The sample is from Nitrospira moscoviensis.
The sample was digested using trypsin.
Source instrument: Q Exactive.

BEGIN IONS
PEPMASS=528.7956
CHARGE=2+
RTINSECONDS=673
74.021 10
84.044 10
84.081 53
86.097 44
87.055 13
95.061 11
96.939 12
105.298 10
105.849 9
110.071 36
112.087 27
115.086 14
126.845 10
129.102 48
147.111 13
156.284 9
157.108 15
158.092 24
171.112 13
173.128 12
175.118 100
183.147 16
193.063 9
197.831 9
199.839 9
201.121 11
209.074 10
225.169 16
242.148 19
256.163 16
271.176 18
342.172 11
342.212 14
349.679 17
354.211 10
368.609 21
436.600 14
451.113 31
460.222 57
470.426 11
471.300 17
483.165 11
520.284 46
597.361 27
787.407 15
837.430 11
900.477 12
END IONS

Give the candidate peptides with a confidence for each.
RILVDGNNR (95%)

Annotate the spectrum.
{"86.097": "imm(L/I)", "87.055": "imm(N)", "112.087": "imm(R-NH3)", "157.108": "y1-H2O", "158.092": "y1-NH3", "175.118": "y1", "460.222": "y4", "520.284": "precursor-NH3++", "597.361": "b5", "787.407": "y7", "900.477": "y8"}

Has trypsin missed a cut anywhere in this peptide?
missed=1; after R1.

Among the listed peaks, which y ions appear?
y1, y4, y7 and y8.

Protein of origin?
Putative Ferredoxin-NADP(+) reductase (NITMOv2_2087, A0A0K2GCC5), residues 255 to 263.